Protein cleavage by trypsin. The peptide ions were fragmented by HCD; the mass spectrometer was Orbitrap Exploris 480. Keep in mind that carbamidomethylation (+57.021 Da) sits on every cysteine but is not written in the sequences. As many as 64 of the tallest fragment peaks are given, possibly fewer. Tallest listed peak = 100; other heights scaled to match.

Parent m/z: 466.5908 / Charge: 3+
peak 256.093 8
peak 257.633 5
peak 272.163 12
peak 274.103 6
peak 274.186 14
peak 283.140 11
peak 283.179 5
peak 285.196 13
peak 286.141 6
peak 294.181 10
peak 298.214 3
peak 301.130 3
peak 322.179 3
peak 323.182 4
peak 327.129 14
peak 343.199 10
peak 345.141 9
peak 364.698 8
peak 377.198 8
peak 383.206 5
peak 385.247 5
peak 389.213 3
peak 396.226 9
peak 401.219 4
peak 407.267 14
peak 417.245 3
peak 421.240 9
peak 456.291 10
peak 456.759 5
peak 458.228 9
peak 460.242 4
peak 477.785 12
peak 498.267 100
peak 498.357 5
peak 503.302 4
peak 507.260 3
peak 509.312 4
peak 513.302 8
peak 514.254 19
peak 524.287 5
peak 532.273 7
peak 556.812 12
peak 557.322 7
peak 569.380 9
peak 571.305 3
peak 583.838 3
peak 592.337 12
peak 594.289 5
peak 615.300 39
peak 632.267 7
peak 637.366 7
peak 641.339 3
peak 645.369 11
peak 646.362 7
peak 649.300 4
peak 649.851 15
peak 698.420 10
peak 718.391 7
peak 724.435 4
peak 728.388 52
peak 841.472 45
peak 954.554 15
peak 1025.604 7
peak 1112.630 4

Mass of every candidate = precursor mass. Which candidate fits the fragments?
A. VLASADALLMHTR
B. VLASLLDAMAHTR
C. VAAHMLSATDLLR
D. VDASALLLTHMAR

D.

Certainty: 0.99
Fragment assignments:
m/z 256.093: internal DAS-H2O
m/z 257.633: y4++
m/z 272.163: internal SAL
m/z 274.103: internal DAS
m/z 286.141: b3+
m/z 298.214: internal ALL
m/z 343.199: internal ASAL
m/z 345.141: internal DASA
m/z 364.698: y6++
m/z 377.198: y3+
m/z 385.247: internal SALL
m/z 421.240: y7++
m/z 477.785: y8++
m/z 513.302: y9++
m/z 514.254: y4+
m/z 556.812: y10++
m/z 592.337: y11++
m/z 615.300: y5+
m/z 641.339: y12-NH3++
m/z 649.851: y12++
m/z 728.388: y6+
m/z 841.472: y7+
m/z 954.554: y8+
m/z 1025.604: y9+
m/z 1112.630: y10+